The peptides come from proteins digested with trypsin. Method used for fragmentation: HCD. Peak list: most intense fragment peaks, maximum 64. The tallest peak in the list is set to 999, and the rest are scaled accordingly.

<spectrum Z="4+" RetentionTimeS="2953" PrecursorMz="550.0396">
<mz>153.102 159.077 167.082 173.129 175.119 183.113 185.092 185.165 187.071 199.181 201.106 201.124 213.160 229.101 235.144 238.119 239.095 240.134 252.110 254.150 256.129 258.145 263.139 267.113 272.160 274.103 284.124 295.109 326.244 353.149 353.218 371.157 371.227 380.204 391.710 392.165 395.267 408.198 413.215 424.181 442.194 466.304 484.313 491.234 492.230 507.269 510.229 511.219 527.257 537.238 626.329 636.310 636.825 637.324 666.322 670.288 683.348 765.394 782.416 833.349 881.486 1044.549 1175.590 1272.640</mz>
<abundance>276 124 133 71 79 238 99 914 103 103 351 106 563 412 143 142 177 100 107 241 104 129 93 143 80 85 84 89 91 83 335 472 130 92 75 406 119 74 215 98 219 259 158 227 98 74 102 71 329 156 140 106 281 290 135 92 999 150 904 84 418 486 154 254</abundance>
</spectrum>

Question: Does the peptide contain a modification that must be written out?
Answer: No.

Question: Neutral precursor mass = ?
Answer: A neutral mass of 2196.129 Da follows from (m/z − 1.00728) × 4.

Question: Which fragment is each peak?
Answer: y3 = 413.215, y4 = 527.257, y5 = 626.329, y6 = 683.348, y7 = 782.416, y7++ = 391.710, y8 = 881.486, y9 = 1044.549, y10 = 1175.590, y11 = 1272.640, y11++ = 636.825, b2 = 213.160, b3 = 326.244, b5 = 484.313, y2-H2O = 258.145, y4-NH3 = 510.229, y6-NH3 = 666.322, y7-NH3 = 765.394, b4-H2O = 395.267, b5-H2O = 466.304, a2 = 185.165, int SA = 159.077, int PS-H2O = 167.082, int IS-CO = 173.129, int IS-H2O = 183.113, int PS = 185.092, int AD = 187.071, int PM-CO = 201.106, int IS = 201.124, int PM = 229.101, int YV-CO = 235.144, int SAP-H2O = 238.119, int NH = 252.110, int ISA-H2O = 254.150, int SAP = 256.129, int YV = 263.139, int ISA = 272.160, int SAD = 274.103, int DAP = 284.124, int MY = 295.109, int PSAD = 371.157, int PMY = 392.165, int GVNH = 408.198, int PSADA = 442.194, int PMYV = 491.234, y11++ iso1 = 637.324

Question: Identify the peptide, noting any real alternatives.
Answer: VIISAPSADAPMYVVGVNHEK (prob. 98%)